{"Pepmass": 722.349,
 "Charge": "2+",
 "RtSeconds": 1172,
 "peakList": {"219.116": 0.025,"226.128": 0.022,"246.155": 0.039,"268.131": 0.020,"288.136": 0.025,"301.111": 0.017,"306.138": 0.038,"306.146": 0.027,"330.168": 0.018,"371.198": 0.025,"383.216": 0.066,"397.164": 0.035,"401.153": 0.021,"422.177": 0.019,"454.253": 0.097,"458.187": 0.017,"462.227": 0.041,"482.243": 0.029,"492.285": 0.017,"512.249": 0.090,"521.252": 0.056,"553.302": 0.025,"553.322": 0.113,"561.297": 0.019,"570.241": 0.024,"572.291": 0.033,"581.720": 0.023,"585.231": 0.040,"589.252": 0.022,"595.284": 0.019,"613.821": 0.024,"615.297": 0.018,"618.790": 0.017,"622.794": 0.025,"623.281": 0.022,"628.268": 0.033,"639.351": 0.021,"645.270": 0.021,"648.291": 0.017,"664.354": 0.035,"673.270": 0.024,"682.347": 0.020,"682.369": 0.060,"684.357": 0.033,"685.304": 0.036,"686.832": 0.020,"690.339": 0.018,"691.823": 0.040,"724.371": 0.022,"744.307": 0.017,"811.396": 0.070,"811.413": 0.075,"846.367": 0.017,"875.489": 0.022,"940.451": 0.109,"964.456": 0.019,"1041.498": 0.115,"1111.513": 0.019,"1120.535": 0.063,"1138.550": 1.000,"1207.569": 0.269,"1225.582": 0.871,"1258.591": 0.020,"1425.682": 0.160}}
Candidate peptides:
  AFSPTEEEVAHAR | very strong, 99%
Formula: C62H94N18O22 | Theoretical neutral mass: 1442.6790 Da | Backbone bonds with an ion: 11 of 12 | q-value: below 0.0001 | Protein match: Citrate lyase beta chain (BruAb2_0351, Q579A2) | Position in protein: 236-248 | Organism: Brucella abortus | Order not fixed by the main ion series: A12-R13
Annotated peaks: 246.155 (y2), 383.216 (y3), 454.253 (y4), 553.322 (y5), 682.369 (y6), 811.413 (y7), 940.451 (y8), 1041.498 (y9), 521.252 (y9^2+), 1138.550 (y10), 1225.582 (y11), 686.832 (y12^2+), 219.116 (b2), 306.146 (b3), 664.354 (y6-18), 512.249 (y9-18^2+), 1120.535 (y10-18), 1207.569 (y11-18), 288.136 (b3-18), 685.304 (internal PTEEEV)

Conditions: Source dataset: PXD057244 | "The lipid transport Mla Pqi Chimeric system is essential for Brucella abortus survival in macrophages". Derived from Brucella abortus. Conditions of this sample: material: cell lysate; extract: Strep-tag affinity pull-down of MpcA (MagStrep XT beads). Enzymatic digestion was performed using trypsin. Acquisition instrument: timsTOF Pro.